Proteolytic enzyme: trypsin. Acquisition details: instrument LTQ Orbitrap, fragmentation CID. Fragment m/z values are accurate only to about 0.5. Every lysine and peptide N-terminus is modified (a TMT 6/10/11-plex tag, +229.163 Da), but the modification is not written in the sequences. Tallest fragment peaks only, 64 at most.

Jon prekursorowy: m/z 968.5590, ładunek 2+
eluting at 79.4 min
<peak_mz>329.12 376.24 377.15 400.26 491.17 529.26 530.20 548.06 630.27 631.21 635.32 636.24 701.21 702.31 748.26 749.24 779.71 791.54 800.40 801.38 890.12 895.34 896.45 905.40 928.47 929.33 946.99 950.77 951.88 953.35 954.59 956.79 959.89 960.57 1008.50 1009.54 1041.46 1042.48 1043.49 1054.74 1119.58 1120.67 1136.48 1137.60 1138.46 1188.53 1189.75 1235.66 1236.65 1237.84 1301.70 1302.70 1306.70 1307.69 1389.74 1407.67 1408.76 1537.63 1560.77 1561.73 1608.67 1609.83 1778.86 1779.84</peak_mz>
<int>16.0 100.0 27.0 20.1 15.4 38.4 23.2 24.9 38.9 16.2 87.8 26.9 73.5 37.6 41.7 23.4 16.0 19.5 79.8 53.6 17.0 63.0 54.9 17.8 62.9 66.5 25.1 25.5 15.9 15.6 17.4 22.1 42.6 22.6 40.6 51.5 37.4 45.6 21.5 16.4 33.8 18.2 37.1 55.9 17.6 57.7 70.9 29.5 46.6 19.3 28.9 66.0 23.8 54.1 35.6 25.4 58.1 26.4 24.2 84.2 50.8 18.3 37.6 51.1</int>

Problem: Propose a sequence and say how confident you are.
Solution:
1. VAETAVQLFISGDK | 99%

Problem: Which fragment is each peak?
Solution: {"329.12": "b1", "376.24": "y1", "377.15": "y1 isotope", "400.26": "b2", "491.17": "y2", "529.26": "b3", "630.27": "b4", "631.21": "b4 isotope", "635.32": "y4", "636.24": "y4 isotope", "701.21": "b5", "702.31": "b5 isotope", "748.26": "y5", "749.24": "y5 isotope", "800.40": "b6", "801.38": "b6 isotope", "895.34": "y6", "928.47": "b7", "1008.50": "y7", "1041.46": "b8", "1136.48": "y8", "1188.53": "b9", "1235.66": "y9", "1301.70": "b10", "1306.70": "y10", "1407.67": "y11", "1560.77": "b13"}

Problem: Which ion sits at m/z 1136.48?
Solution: Identity of m/z 1136.48: y8 - the last 8 residues (QLFISGDK), charge 1+.

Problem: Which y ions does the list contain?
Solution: y1, y2, y4, y5, y6, y7, y8, y9, y10 and y11.

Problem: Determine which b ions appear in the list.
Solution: b1, b2, b3, b4, b5, b6, b7, b8, b9, b10 and b13.

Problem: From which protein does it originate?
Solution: Eukaryotic peptide chain release factor subunit 1 (ETF1, P62495), residues 205 to 218.